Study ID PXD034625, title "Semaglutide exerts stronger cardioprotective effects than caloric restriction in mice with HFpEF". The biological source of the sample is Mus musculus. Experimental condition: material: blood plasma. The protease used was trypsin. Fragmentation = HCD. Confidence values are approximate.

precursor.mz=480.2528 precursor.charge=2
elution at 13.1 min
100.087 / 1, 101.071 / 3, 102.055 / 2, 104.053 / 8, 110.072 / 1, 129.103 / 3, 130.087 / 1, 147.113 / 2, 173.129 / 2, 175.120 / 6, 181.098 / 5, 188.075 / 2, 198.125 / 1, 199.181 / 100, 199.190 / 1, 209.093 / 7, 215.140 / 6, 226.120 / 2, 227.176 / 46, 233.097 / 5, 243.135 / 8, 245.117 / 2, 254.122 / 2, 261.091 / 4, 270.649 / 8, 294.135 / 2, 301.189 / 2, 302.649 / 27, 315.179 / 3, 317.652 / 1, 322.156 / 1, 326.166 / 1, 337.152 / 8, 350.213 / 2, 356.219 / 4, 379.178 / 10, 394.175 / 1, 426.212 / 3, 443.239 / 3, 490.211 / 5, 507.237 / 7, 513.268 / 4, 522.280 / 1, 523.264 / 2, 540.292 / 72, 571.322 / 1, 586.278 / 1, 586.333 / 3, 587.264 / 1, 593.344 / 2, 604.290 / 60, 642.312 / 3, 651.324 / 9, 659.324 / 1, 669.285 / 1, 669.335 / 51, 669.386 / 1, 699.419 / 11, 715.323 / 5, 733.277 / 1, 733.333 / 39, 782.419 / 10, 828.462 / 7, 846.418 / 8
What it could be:
- IIEPQGM(+15.99)R - 99%
Mods: oxidation on M7
Chemical formula: C40H70N12O13S
Calculated mass: 958.4906 Da
Bond coverage: 7 of 7
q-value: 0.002
Protein: Inter-alpha-trypsin inhibitor heavy chain H2 (Itih2, Q61703)
Species: Mus musculus
Peptide ends: one end was not made by the enzyme
Order taken from the database: none
Assignments:
- 175.120: y1
- 322.156: y2
- 379.178: y3
- 507.237: y4
- 254.122: y4++
- 604.290: y5
- 302.649: y5++
- 733.333: y6
- 846.418: y7
- 227.176: b2
- 356.219: b3
- 315.179: y3-CH4SO
- 443.239: y4-CH4SO
- 490.211: y4-NH3
- 540.292: y5-CH4SO
- 587.264: y5-NH3
- 270.649: y5-CH4SO++
- 294.135: y5-NH3++
- 669.335: y6-CH4SO
- 715.323: y6-H2O
- 782.419: y7-CH4SO
- 199.181: a2
- 198.125: int(PQ-CO)
- 215.140: int(IE-CO)
- 226.120: int(PQ)
- 243.135: int(IE)
- 101.071: immonium Q
- 102.055: immonium E
- 104.053: immonium M